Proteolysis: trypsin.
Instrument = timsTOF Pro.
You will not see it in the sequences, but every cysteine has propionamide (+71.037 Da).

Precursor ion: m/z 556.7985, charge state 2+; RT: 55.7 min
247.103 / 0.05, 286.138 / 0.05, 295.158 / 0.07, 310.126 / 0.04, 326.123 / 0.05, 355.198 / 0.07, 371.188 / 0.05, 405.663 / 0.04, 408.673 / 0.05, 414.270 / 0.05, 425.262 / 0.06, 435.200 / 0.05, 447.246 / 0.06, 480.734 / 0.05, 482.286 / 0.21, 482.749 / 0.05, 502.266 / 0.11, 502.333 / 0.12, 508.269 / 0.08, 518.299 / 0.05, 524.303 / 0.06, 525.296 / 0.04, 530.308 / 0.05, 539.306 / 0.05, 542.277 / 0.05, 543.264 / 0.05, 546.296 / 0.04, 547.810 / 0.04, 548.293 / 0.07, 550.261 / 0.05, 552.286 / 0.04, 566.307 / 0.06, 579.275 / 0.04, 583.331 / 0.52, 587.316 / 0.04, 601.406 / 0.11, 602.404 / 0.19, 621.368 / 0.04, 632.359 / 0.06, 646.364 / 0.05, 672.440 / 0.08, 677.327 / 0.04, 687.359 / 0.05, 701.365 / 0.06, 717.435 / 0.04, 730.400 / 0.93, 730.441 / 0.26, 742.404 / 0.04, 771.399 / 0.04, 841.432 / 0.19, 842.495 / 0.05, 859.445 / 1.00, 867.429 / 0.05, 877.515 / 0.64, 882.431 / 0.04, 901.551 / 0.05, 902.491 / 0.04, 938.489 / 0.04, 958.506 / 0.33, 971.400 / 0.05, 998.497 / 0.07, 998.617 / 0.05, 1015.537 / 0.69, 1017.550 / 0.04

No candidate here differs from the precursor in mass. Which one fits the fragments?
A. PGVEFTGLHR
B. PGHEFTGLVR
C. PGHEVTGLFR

Best fit: A
Count of matched b and y ions: 8 for A, 4 for B and 4 for C.

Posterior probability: 99%
Matched peaks:
m/z 425.262: y3
m/z 482.286: y4
m/z 583.331: y5
m/z 730.400: y6
m/z 859.445: y7
m/z 958.506: y8
m/z 1015.537: y9
m/z 508.269: y9++
m/z 566.307: y5-NH3
m/z 841.432: y7-H2O
m/z 998.497: y9-NH3
m/z 286.138: internal-GVE